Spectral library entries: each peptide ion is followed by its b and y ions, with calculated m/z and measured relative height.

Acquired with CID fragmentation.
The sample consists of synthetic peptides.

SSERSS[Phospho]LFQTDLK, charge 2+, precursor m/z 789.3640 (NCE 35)
260.197; 56 (y2) / 304.114; 2 (b3) / 357.626; 2 (b6++) / 375.224; 19 (y3) / 414.168; 6 (b7++) / 432.745; 5 (y7++)
460.215; 20 (b4) / 476.271; 22 (y4) / 487.703; 3 (b8++) / 516.244; 7 (y8++) / 547.247; 20 (b5) / 551.732; 13 (b9++)
559.760; 5 (y9++) / 602.256; 9 (b10++) / 604.330; 19 (y5) / 637.811; 20 (y10++) / 659.769; 32 (b11++) / 702.332; 25 (y11++)
714.245; 24 (b6) / 716.311; 28 (b12++) / 745.848; 14 (y12++) / 751.398; 56 (y6) / 827.329; 6 (b7) / 864.483; 47 (y7)
974.398; 37 (b8) / 1031.481; 6 (y8) / 1102.456; 24 (b9) / 1118.513; 9 (y9) / 1203.504; 9 (b10) / 1274.614; 2 (y10)
1318.531; 100 (b11) / 1431.615; 26 (b12)

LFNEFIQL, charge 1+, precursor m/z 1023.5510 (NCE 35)
373.245; 6 (y3) / 375.203; 3 (b3) / 504.245; 14 (b4) / 520.313; 5 (y4) / 649.356; 5 (y5) / 651.314; 41 (b5)
763.398; 8 (y6) / 764.398; 100 (b6) / 892.456; 70 (b7) / 910.467; 4 (y7)

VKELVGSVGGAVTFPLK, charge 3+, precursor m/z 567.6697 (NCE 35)
228.171; 4 (b2) / 235.652; 1 (b4++) / 260.197; 4 (y2) / 285.186; 4 (b5++) / 303.186; 2 (y5++) / 313.697; 1 (b6++)
352.721; 14 (y6++) / 357.250; 17 (y3) / 388.239; 5 (y7++) / 406.747; 10 (b8++) / 416.750; 8 (y8++) / 435.258; 6 (b9++)
445.261; 13 (y9++) / 463.769; 2 (b10++) / 470.297; 12 (b4) / 494.795; 14 (y10++) / 499.287; 23 (b11++) / 504.318; 47 (y4)
538.311; 7 (y11++) / 548.822; 100 (b12++) / 599.346; 25 (b13++) / 605.366; 64 (y5) / 616.356; 16 (y13++) / 626.387; 11 (b6)
672.898; 13 (y14++) / 704.434; 51 (y6) / 713.419; 22 (b7) / 721.406; 8 (b15++) / 737.419; 20 (y15++) / 775.471; 11 (y7)
777.948; 7 (b16++) / 801.467; 4 (y16++) / 812.488; 18 (b8) / 832.493; 15 (y8) / 869.509; 9 (b9) / 889.514; 28 (y9)
926.531; 3 (b10) / 988.583; 3 (y10) / 997.568; 9 (b11)

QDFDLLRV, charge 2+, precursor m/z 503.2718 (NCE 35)
274.187; 15 (y2) / 387.271; 100 (y3) / 444.732; 8 (b7++) / 619.272; 3 (b5) / 888.457; 1 (b7)

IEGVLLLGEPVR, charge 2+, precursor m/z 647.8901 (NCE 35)
243.134; 6 (b2) / 300.155; 6 (b3) / 371.240; 34 (y3) / 399.224; 13 (b4) / 500.283; 25 (y4) / 512.308; 14 (b5)
526.827; 1 (y10++) / 557.304; 100 (y5) / 591.348; 2 (y11++) / 625.392; 33 (b6) / 670.388; 43 (y6) / 738.476; 53 (b7)
783.472; 32 (y7) / 795.497; 15 (b8) / 896.556; 39 (y8) / 924.540; 16 (b9) / 995.625; 1 (y9) / 1052.646; 17 (y10)
1120.661; 3 (b11)

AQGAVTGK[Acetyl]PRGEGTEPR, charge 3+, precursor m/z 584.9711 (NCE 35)
200.103; 5 (b2) / 257.124; 3 (b3) / 272.172; 4 (y2) / 328.162; 4 (b4) / 427.230; 4 (b5) / 499.754; 11 (y9++)
528.278; 3 (b6) / 613.318; 22 (y11++) / 663.842; 32 (y12++) / 713.376; 27 (y13++) / 741.371; 5 (b15++) / 748.894; 8 (y14++)
755.405; 3 (b8) / 777.405; 100 (y15++)

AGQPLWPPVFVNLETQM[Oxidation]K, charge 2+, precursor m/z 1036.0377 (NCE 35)
422.207; 1 (y3) / 467.261; 2 (b5) / 563.284; 1 (y9++) / 652.297; 1 (y5) / 653.341; 30 (b6) / 661.345; 1 (y11++)
709.871; 4 (y12++) / 750.393; 2 (b7) / 765.381; 1 (y6) / 802.911; 5 (y13++) / 847.446; 2 (b8) / 879.424; 5 (y7)
907.979; 25 (y15++) / 946.515; 5 (b9) / 972.008; 4 (y16++) / 978.492; 3 (y8) / 1000.519; 2 (y17++) / 1093.583; 2 (b10)
1125.561; 4 (y9) / 1192.651; 2 (b11) / 1224.629; 2 (y10) / 1321.682; 3 (y11) / 1418.735; 100 (y12) / 1419.778; 40 (b13)
1604.814; 5 (y13)

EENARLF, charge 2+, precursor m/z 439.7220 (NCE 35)
166.086; 100 (y1) / 253.658; 2 (y4++) / 259.092; 8 (b2) / 279.170; 65 (y2) / 310.679; 27 (y5++) / 357.182; 5 (b6++)
373.135; 2 (b3) / 435.271; 65 (y3) / 506.309; 20 (y4) / 600.274; 3 (b5) / 620.352; 30 (y5) / 713.358; 12 (b6)
749.394; 5 (y6)

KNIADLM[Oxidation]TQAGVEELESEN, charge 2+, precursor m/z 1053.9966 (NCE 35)
349.135; 4 (y3) / 356.229; 3 (b3) / 427.266; 9 (b4) / 478.178; 8 (y4) / 542.293; 19 (b5) / 551.782; 3 (b10++)
591.262; 9 (y5) / 629.827; 3 (b12++) / 655.377; 21 (b6) / 694.348; 2 (b13++) / 720.305; 9 (y6) / 758.869; 9 (b14++)
802.413; 37 (b7) / 815.411; 21 (b15++) / 849.347; 32 (y7) / 879.933; 39 (b16++) / 903.460; 31 (b8) / 923.449; 16 (b17++)
948.416; 5 (y8) / 987.970; 46 (b18++) / 1005.437; 25 (y9) / 1031.519; 71 (b9) / 1076.474; 20 (y10) / 1102.556; 78 (b10)
1159.578; 13 (b11) / 1204.533; 16 (y11) / 1258.646; 100 (b12) / 1305.580; 27 (y12) / 1387.689; 44 (b13) / 1452.616; 17 (y13)
1516.731; 32 (b14) / 1565.700; 16 (y14) / 1629.815; 40 (b15) / 1680.727; 8 (y15) / 1751.764; 5 (y16) / 1758.858; 20 (b16)
1845.890; 2 (b17) / 1864.848; 1 (y17)

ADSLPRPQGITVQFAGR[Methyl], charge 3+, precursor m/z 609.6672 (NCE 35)
187.071; 2 (b2) / 189.135; 4 (y1) / 246.156; 17 (y2) / 274.103; 2 (b3) / 296.664; 2 (y5++) / 317.193; 16 (y3)
320.674; 3 (b6++) / 346.198; 7 (y6++) / 369.201; 4 (b7++) / 387.187; 3 (b4) / 396.722; 11 (y7++) / 433.230; 13 (b8++)
453.264; 8 (y8++) / 461.741; 21 (b9++) / 464.262; 43 (y4) / 481.775; 24 (y9++) / 484.240; 2 (b5) / 518.283; 77 (b10++)
545.804; 8 (y10++) / 568.807; 48 (b11++) / 592.320; 100 (y5) / 594.330; 17 (y11++) / 618.341; 16 (b12++) / 640.341; 4 (b6)
672.381; 7 (y12++) / 682.370; 66 (b13++) / 691.389; 30 (y6) / 720.907; 9 (y13++) / 737.394; 5 (b7) / 755.904; 29 (b14++)
777.449; 4 (y14++) / 791.423; 99 (b15++) / 792.436; 64 (y7) / 819.934; 22 (b16++) / 820.965; 12 (y15++) / 865.453; 11 (b8)
878.479; 2 (y16++) / 905.520; 3 (y8) / 922.474; 10 (b9) / 962.542; 12 (y9) / 1035.558; 8 (b10) / 1090.600; 1 (y10)
1136.606; 3 (b11) / 1235.674; 2 (b12)

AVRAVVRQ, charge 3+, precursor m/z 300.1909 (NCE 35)
147.076; 9 (y1) / 171.113; 9 (b2) / 201.627; 9 (y3++) / 249.163; 32 (b5++) / 364.730; 100 (y6++) / 376.748; 27 (b7++)
398.251; 9 (b4) / 402.246; 82 (y3) / 414.264; 36 (y7++) / 497.319; 14 (b5)

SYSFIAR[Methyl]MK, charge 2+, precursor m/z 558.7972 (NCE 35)
251.103; 18 (b2) / 260.157; 1 (y4++) / 278.153; 5 (y2) / 316.699; 4 (y5++) / 338.135; 13 (b3) / 390.233; 10 (y6++)
420.224; 2 (b7++) / 433.749; 100 (y7++) / 448.270; 18 (y3) / 485.203; 6 (b4) / 485.744; 3 (b8++) / 515.281; 12 (y8++)
519.307; 68 (y4) / 598.287; 4 (b5) / 632.391; 57 (y5) / 779.460; 41 (y6) / 839.441; 14 (b7) / 866.492; 71 (y7)
970.482; 18 (b8)

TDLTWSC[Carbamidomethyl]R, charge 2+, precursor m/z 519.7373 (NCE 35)
175.119; 3 (y1) / 217.082; 18 (b2) / 304.634; 2 (y4++) / 330.166; 20 (b3) / 335.150; 10 (y2) / 355.158; 2 (y5++)
411.700; 22 (y6++) / 422.182; 52 (y3) / 431.214; 33 (b4) / 469.213; 2 (y7++) / 608.261; 100 (y4) / 617.293; 27 (b5)
704.325; 4 (b6) / 709.309; 83 (y5) / 822.393; 48 (y6) / 864.356; 2 (b7) / 937.420; 2 (y7)